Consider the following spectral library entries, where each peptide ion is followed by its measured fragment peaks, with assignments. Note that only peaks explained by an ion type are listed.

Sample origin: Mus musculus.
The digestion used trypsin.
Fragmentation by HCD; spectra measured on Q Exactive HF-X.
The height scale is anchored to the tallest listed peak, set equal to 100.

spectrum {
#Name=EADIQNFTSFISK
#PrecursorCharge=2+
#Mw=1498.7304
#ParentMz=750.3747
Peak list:
(101.072, 16) = immonium Q
(102.055, 13) = a1
(120.081, 79) = immonium F
(129.103, 36) = y1-H2O
(147.113, 28) = y1
(173.093, 28) = a2
(173.128, 12) = internal IS-CO
(183.076, 29) = b2-H2O
(183.113, 21) = internal IS-H2O
(201.089, 14) = b2
(201.123, 61) = internal IS
(216.133, 11) = y2-H2O
(229.119, 13) = internal DI
(234.145, 78) = y2
(242.148, 20) = internal IQ
(298.104, 82) = b3-H2O
(316.114, 100) = b3
(347.229, 28) = y3
(401.204, 29) = a4
(411.188, 24) = b4-H2O
(429.198, 16) = b4
(494.300, 16) = y4
(527.269, 12) = y9-H2O^2+
(557.251, 11) = b5
(581.332, 33) = y5
(682.377, 52) = y6
(800.354, 11) = b7-H2O
(829.449, 41) = y7
(943.490, 94) = y8
(1054.525, 50) = y9-NH3
(1071.546, 79) = y9
(1184.629, 12) = y10
(1299.648, 13) = y11
}
Reliability: 0.99

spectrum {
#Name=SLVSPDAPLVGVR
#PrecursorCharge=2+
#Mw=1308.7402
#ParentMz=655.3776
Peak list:
(173.129, 62) = a2
(175.119, 22) = y1
(185.165, 29) = internal LV-CO
(187.108, 28) = internal VS
(201.123, 99) = b2
(213.087, 17) = internal PD
(213.160, 8) = internal LV
(284.125, 10) = internal PDA
(300.192, 34) = b3
(331.212, 8) = y3
(369.213, 9) = b4-H2O
(387.223, 15) = b4
(462.269, 61) = y9^2+
(505.786, 20) = y10^2+
(640.415, 41) = y6
(711.453, 42) = y7
(826.481, 16) = y8
(923.531, 100) = y9
(1010.563, 66) = y10
(1109.636, 16) = y11
}
Reliability: 0.99